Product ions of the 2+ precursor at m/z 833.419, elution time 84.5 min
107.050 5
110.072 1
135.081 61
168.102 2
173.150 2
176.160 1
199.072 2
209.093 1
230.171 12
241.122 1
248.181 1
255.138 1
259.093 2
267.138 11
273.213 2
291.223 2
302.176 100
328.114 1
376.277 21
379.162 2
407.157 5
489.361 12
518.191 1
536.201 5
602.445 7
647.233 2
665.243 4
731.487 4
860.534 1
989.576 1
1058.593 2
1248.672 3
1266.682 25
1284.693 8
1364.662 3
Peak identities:
376.28  y1
489.36  y2
602.45  y3
731.49  y4
860.53  y5
230.17  intact tag
Best match: [TMT6plex]-Y[Phospho]DM[Oxidation]AEELLK[TMT6plex] (90%)
Mods: a TMT 6/10/11-plex tag on the N-terminus, phosphorylation on Y1, oxidation on M3 and a TMT 6/10/11-plex tag on K9; Elemental formula: C65[13C]8H119N12[15N]2O25PS; Bond coverage: 5 of 8; Protein: Tetratricopeptide repeat protein 21B (Ttc21b, Q0HA38); Location: 1212-1220; Precursor neutral mass: 1664.823 Da; Order not fixed by the main ion series: Y1-A4

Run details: The sample material stems from Mus musculus. The sample: method: TMT labelled, phosphopeptide enrichment, LC-MS/MS. Proteolysis was carried out with trypsin. The fragments were produced by HCD.